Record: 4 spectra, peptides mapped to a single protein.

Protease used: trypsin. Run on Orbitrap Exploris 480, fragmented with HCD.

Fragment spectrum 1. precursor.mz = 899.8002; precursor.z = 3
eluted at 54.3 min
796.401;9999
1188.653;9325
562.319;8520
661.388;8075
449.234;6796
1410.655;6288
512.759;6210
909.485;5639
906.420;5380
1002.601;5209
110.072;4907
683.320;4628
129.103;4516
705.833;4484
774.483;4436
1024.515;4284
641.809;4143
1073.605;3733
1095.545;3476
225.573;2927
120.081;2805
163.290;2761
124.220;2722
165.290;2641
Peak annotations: [(129.103, "y1-H2O"), (449.234, "y5"), (512.759, "b10^2"), (562.319, "y6"), (661.388, "y7"), (683.320, "b7"), (705.833, "b14^2"), (774.483, "y8"), (796.401, "b8"), (909.485, "b9"), (1002.601, "y10"), (1024.515, "b10"), (1073.605, "y11"), (1095.545, "b11"), (1188.653, "y12"), (1410.655, "b14")]
Match: DGRPADAILDAADEVDADLIVIGSTGK [very high, 99%]

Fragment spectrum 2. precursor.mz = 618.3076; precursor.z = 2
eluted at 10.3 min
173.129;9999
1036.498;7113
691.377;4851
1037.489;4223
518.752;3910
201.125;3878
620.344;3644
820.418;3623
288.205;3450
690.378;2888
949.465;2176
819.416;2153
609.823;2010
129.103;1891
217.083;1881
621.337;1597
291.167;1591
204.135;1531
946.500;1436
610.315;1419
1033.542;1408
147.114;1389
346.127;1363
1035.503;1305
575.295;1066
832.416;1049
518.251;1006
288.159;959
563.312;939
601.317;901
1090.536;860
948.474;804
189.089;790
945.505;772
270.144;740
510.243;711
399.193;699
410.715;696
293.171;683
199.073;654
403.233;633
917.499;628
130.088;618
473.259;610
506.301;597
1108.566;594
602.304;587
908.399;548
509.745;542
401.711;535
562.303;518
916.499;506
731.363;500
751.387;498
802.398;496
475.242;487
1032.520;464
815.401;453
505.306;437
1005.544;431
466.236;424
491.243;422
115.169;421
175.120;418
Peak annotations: [(129.103, "y1-H2O"), (130.088, "y1-NH3"), (147.114, "y1"), (173.129, "a2"), (201.125, "b2"), (270.144, "b3-H2O"), (288.159, "b3"), (346.127, "int SEE"), (399.193, "b4-H2O"), (509.745, "y10-NH3^2"), (518.251, "y10^2"), (562.303, "y5"), (602.304, "y6-NH3"), (690.378, "y7"), (802.398, "y8-NH3"), (819.416, "y8"), (948.474, "y9"), (1035.503, "y10")]
Match: SLSEEAGGAMRK [very high, 99%]

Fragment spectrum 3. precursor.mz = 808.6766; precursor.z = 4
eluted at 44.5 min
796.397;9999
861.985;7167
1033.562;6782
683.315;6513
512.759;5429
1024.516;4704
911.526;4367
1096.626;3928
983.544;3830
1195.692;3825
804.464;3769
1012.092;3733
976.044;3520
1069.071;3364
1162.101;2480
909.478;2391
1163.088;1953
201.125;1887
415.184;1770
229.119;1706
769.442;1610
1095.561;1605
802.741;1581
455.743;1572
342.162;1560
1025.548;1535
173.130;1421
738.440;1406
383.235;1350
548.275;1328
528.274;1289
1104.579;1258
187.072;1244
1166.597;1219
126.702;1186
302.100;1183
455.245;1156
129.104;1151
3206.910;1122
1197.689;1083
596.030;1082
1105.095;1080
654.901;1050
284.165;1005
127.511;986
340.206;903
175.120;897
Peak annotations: [(175.120, "y1"), (187.072, "int AD"), (201.125, "int LD-CO"), (229.119, "int LD"), (302.100, "int DAD"), (342.162, "b7^2"), (415.184, "int ADEV"), (455.245, "b9^2"), (512.759, "b10^2"), (548.275, "b11^2"), (654.901, "y13^2"), (683.315, "b7"), (738.440, "y7"), (796.397, "b8"), (804.464, "y16^2"), (861.985, "y17^2"), (909.478, "b9"), (911.526, "y18^2"), (976.044, "y19^2"), (983.544, "y10"), (1024.516, "b10"), (1033.562, "y20^2"), (1069.071, "y21^2"), (1095.561, "b11"), (1096.626, "y11"), (1104.579, "y22^2"), (1162.101, "y23^2"), (1166.597, "b12"), (1195.692, "y12")]
Match: DGRPADAILDAADEVDADLIVIGSTGKHGALR [very high, 99%]

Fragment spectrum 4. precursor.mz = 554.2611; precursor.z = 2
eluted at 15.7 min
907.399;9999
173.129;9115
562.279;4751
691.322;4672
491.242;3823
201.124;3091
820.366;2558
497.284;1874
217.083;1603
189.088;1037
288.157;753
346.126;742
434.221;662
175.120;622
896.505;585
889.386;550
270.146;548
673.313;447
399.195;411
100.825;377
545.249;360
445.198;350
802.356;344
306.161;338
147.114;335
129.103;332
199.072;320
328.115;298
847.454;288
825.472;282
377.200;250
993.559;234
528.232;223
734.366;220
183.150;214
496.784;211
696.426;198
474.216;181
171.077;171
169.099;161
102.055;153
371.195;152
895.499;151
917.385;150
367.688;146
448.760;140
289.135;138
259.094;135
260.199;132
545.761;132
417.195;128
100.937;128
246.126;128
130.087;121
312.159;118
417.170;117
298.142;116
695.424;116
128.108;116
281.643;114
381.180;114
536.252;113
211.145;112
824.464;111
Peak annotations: [(102.055, "imm. E"), (173.129, "a2"), (175.120, "y1"), (189.088, "int SE-CO"), (199.072, "int SE-H2O"), (201.124, "b2"), (217.083, "int SE"), (246.126, "y5^2"), (259.094, "int EE"), (270.146, "b3-H2O"), (281.643, "y6^2"), (288.157, "b3"), (289.135, "y2-NH3"), (306.161, "y2"), (328.115, "int SEE-H2O"), (346.126, "int SEE"), (377.200, "y3"), (417.195, "b4"), (434.221, "y4"), (445.198, "y9-H2O^2"), (474.216, "y5-NH3"), (491.242, "y5"), (528.232, "b5-H2O"), (562.279, "y6"), (673.313, "y7-H2O"), (691.322, "y7"), (802.356, "b9"), (820.366, "y8"), (889.386, "y9-H2O"), (907.399, "y9")]
Match: SLSEEAGGAMR [very high, 99%]

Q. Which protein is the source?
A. Universal stress protein (C3Y92_05335, A0A4P6HIP6, Solidesulfovibrio carbinolicus).

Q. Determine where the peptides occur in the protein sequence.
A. SLSEEAGGAMR (58-68), SLSEEAGGAMRK (58-69), DGRPADAILDAADEVDADLIVIGSTGK (87-113), DGRPADAILDAADEVDADLIVIGSTGKHGALR (87-118).

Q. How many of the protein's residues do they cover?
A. 31%, that is 44 of 140 residues.